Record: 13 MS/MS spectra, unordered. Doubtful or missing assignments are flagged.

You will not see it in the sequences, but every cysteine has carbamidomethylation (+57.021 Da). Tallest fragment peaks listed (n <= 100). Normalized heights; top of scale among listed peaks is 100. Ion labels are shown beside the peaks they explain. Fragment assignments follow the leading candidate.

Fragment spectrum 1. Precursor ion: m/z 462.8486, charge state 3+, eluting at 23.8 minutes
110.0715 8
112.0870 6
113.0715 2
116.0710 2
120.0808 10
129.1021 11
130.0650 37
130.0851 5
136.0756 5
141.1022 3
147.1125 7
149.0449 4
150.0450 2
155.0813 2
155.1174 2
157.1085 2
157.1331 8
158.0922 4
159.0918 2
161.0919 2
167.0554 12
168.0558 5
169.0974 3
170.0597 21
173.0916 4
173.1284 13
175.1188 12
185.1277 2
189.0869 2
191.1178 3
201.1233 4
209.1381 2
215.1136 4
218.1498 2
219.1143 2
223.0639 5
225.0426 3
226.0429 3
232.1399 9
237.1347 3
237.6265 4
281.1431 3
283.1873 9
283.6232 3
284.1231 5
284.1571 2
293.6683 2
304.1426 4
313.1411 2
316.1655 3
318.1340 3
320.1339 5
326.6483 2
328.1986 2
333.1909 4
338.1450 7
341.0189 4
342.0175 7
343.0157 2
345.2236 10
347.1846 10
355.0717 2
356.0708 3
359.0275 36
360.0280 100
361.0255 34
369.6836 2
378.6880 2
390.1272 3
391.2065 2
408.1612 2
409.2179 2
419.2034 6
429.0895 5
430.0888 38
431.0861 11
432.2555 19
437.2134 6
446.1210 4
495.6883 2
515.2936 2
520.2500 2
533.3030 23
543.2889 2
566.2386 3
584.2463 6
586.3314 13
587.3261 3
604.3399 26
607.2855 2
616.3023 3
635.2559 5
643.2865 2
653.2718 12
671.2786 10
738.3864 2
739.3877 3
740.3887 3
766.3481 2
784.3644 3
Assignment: unassigned

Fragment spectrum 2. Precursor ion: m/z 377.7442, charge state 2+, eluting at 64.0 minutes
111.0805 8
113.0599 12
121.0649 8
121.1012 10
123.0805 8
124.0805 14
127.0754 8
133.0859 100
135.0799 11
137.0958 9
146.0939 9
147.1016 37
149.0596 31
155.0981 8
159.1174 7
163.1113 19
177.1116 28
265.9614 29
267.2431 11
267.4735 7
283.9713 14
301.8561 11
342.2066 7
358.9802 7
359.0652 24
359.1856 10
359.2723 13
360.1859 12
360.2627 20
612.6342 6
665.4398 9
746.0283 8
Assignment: not identified

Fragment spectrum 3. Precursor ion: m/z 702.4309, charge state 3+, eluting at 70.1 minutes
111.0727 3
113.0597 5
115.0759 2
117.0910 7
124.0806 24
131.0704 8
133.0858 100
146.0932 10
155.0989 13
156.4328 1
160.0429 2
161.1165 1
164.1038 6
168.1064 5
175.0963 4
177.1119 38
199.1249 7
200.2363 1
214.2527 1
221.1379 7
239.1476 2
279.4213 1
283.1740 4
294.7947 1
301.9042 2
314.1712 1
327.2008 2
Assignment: unidentified

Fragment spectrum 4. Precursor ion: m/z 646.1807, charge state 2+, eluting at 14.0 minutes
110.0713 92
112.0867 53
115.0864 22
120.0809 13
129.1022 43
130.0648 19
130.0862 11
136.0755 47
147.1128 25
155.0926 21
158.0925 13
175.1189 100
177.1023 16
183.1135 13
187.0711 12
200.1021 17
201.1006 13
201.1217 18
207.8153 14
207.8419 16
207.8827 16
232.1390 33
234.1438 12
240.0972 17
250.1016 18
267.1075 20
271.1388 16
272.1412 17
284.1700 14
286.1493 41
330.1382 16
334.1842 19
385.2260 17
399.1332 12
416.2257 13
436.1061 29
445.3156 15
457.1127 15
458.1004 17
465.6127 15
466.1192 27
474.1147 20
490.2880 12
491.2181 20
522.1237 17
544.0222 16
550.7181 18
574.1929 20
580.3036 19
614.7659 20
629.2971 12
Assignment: not identified

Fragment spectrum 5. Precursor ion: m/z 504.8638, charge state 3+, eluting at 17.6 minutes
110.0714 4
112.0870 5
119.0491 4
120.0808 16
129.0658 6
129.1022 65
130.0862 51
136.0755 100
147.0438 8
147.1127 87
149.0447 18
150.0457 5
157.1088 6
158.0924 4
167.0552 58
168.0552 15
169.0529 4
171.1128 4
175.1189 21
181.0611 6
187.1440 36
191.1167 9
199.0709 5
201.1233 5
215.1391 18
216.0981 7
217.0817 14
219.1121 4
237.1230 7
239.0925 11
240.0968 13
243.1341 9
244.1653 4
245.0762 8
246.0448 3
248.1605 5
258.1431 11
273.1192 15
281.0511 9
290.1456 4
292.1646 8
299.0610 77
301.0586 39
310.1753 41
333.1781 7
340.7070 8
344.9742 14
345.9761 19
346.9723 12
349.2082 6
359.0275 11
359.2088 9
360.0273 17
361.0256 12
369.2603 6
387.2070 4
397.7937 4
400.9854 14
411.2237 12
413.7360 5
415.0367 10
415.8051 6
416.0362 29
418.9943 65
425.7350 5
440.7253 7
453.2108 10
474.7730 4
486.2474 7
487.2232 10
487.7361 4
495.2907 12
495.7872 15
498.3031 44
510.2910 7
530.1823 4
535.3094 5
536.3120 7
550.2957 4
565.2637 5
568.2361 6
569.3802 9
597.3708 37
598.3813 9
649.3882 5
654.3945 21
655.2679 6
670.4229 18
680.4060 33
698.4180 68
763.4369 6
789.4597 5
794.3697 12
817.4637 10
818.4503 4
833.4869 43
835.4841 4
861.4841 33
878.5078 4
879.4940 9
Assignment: unassigned

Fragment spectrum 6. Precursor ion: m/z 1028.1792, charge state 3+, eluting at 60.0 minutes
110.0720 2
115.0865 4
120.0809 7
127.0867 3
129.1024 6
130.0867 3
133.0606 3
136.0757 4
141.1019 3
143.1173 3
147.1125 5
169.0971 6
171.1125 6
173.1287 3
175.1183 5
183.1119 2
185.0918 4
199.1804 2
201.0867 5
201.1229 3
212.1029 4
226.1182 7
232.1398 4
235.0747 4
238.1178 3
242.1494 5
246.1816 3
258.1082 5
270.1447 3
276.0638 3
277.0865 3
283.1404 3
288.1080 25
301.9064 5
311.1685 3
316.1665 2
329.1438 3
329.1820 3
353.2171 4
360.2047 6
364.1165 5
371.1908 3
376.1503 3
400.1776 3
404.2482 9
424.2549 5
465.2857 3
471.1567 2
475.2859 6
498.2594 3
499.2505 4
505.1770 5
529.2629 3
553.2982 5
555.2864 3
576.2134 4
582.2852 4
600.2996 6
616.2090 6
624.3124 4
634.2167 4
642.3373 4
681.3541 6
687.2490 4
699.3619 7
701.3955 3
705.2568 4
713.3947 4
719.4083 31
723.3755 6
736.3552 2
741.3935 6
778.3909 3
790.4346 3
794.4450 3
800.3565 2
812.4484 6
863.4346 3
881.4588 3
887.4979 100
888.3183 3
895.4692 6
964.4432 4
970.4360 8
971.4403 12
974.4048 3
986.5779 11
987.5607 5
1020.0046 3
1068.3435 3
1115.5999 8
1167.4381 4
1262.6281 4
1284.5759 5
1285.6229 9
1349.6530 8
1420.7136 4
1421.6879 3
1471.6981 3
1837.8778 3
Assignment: no confident match

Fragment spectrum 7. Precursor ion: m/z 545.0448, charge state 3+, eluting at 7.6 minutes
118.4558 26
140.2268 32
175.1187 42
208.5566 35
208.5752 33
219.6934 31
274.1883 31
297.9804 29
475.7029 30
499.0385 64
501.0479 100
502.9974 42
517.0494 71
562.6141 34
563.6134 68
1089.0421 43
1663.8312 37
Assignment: no peptide assigned

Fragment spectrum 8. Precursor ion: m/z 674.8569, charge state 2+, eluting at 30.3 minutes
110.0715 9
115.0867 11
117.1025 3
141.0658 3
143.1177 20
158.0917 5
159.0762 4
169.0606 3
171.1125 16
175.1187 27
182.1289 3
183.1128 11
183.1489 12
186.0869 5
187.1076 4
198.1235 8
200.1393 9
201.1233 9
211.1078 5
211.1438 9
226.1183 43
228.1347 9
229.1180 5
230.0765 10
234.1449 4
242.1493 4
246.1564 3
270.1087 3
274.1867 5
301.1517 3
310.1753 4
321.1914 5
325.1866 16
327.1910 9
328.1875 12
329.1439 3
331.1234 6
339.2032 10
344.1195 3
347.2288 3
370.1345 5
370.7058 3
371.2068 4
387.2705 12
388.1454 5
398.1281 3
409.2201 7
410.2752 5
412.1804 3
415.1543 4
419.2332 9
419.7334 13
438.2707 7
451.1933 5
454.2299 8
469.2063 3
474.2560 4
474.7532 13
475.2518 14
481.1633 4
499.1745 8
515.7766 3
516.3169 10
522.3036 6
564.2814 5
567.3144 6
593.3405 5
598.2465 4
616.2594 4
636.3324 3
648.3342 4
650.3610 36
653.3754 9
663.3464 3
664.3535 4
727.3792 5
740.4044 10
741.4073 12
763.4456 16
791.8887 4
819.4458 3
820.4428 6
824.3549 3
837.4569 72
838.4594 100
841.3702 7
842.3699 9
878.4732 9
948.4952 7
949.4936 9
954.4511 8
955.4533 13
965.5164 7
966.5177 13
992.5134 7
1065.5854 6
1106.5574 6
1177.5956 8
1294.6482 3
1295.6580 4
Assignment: unidentified

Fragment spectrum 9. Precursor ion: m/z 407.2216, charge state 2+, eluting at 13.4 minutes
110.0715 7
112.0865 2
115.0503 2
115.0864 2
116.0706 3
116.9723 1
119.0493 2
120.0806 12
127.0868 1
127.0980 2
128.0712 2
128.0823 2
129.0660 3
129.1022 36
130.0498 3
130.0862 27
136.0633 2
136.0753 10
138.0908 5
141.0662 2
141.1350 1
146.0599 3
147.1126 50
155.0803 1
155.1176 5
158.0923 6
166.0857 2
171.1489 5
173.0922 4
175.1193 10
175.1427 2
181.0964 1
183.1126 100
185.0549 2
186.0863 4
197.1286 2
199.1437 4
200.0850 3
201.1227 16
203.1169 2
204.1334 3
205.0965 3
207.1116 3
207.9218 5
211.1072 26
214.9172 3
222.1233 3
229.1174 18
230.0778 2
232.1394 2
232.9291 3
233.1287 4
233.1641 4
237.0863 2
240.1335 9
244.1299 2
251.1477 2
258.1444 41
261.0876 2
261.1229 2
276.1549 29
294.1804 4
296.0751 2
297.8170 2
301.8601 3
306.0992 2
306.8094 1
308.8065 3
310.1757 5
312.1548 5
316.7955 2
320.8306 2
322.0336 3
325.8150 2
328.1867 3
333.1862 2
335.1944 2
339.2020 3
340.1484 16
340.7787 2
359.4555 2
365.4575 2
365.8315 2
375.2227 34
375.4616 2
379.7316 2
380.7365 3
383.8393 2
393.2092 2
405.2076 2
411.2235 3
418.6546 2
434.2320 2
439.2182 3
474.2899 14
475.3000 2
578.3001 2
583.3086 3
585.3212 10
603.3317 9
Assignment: no peptide assigned

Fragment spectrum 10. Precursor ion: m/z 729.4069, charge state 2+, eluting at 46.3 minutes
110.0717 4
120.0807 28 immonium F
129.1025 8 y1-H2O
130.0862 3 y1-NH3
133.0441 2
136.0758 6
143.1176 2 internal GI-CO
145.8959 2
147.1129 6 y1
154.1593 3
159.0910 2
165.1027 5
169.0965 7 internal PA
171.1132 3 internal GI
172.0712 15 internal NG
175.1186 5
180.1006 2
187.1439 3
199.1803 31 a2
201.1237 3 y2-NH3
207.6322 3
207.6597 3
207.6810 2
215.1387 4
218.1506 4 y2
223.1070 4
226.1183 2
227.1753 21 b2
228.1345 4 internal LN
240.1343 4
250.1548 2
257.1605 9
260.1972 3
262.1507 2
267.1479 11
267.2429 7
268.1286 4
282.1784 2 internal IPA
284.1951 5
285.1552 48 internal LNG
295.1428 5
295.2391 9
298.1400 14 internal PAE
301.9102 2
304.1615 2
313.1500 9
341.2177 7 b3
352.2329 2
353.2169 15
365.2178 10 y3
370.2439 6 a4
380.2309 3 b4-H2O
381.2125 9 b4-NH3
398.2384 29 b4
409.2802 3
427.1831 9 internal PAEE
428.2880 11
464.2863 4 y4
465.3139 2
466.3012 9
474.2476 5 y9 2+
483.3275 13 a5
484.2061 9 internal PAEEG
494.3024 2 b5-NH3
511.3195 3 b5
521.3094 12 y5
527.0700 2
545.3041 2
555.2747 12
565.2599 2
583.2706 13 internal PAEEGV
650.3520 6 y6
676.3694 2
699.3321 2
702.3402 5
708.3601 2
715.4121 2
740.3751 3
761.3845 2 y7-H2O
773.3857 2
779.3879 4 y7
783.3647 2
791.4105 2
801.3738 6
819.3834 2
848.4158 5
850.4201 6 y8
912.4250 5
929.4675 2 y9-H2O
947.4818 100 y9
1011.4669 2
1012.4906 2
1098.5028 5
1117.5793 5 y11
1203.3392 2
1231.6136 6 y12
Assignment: LLNGIPAEEGVFAK, probability 99%
Precursor mass error: +4.6 ppm; Share of listed intensity explained: 66%; Bond coverage: 12 of 13

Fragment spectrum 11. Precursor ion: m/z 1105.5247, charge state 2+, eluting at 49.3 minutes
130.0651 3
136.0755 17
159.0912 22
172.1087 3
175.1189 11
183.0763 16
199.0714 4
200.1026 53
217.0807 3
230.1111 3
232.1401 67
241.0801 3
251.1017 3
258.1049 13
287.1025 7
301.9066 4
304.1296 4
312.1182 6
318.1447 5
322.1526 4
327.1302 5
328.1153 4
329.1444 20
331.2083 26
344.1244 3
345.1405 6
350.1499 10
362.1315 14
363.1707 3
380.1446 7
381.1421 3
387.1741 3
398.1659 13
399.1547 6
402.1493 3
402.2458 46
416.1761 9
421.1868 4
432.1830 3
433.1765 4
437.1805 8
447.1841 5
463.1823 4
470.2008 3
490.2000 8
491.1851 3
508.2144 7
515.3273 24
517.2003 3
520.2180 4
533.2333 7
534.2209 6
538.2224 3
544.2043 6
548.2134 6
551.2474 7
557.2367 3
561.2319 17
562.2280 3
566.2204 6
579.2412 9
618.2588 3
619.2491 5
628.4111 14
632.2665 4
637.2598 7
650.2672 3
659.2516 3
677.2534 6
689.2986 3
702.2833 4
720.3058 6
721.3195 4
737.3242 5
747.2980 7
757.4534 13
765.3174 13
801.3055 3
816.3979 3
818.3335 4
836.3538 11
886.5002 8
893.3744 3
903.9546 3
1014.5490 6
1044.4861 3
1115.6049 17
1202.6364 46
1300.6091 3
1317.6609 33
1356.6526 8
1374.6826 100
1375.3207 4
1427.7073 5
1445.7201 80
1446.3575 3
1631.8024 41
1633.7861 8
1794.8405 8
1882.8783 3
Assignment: unidentified

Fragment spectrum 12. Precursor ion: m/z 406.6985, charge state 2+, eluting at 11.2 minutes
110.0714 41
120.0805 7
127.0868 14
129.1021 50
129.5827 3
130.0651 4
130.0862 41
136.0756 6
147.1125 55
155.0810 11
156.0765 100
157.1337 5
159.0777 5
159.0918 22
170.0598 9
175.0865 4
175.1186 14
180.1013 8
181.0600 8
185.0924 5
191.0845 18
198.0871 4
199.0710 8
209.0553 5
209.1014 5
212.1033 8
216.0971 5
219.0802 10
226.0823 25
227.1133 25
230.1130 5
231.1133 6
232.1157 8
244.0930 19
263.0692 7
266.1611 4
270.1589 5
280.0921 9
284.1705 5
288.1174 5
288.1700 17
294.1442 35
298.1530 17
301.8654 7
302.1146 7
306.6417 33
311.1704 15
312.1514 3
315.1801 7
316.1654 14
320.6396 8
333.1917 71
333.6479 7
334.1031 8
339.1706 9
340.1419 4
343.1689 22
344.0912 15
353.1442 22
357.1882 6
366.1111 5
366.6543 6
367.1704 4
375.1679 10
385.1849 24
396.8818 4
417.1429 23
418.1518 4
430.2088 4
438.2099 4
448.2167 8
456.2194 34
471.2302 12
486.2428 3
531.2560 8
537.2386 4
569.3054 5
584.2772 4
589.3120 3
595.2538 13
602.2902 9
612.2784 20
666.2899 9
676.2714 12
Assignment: not identified

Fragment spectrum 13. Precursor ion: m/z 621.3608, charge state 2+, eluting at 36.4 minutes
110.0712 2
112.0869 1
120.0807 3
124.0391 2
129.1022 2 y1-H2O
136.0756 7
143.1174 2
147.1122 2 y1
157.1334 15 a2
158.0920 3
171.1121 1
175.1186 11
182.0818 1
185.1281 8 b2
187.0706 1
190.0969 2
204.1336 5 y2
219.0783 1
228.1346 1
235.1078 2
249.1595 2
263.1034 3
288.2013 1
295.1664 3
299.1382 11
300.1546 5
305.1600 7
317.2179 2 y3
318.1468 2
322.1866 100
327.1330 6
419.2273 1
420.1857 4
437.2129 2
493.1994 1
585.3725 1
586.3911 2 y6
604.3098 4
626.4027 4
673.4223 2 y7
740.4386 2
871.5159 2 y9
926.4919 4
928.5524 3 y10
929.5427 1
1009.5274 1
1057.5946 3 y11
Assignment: AIEGPTSGLVIGK, probability 98%
Precursor mass error: +3.5 ppm; Share of listed intensity explained: 18%; Bond coverage: 8 of 12

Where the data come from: The proteins underwent trypsin digestion. Instrument: Q Exactive (fragmentation by HCD).